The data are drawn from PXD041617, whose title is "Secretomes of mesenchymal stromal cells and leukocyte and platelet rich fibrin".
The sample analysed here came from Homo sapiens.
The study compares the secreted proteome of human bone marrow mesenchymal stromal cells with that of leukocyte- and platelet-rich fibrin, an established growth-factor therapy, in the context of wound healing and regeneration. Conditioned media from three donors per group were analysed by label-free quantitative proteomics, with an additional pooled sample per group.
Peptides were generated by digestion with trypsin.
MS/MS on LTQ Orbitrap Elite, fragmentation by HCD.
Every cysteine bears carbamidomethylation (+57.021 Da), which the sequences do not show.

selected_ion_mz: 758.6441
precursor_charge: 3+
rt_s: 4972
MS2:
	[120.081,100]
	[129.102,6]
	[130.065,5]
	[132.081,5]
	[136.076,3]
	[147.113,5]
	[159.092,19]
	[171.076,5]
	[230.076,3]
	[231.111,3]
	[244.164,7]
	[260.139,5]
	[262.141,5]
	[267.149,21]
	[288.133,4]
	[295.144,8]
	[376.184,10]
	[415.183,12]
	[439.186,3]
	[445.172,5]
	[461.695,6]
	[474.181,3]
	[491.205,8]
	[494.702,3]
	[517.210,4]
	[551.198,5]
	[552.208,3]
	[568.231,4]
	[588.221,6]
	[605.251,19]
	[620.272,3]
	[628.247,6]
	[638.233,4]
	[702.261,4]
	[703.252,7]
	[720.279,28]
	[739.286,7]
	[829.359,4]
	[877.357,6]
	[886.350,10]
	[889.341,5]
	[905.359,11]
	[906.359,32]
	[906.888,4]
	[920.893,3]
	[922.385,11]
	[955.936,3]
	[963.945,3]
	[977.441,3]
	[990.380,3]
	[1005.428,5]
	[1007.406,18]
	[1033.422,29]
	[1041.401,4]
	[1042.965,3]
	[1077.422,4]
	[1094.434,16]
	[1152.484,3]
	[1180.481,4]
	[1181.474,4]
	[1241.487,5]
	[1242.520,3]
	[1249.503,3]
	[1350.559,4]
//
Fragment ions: 120.081 = F immonium, 129.102 = y1-H2O, 147.113 = y1, 159.092 = W immonium, 230.076 = int. DN, 260.139 = int. TW-CO, 262.141 = y2, 267.149 = a2, 288.133 = int. TW, 295.144 = b2, 376.184 = y3, 445.172 = y7-NH3++, 461.695 = b8++, 474.181 = y4-NH3, 491.205 = y4, 517.210 = b9++, 588.221 = y5-NH3, 605.251 = y5, 620.272 = b5, 702.261 = y6-H2O, 703.252 = y6-NH3, 720.279 = y6, 889.341 = y7-NH3, 905.359 = b8-NH3, 906.359 = y7, 922.385 = b8, 990.380 = y17++, 1005.428 = a9, 1007.406 = y8, 1033.422 = b9, 1077.422 = y9-NH3, 1094.434 = y9, 1152.484 = a10, 1180.481 = b10, 1181.474 = b10 isotope, 1241.487 = y10, 1249.503 = b11-H2O, 1350.559 = b12-H2O
Top hit: FFTSHNGMQ[-17.0265]FSTWDNDNDK (confidence 70%) or FFTSHN[-17.0265]GMQFSTWDNDNDK (confidence 5%) or something unlisted (confidence 25%)
Positional isomers that this scan does not fully resolve.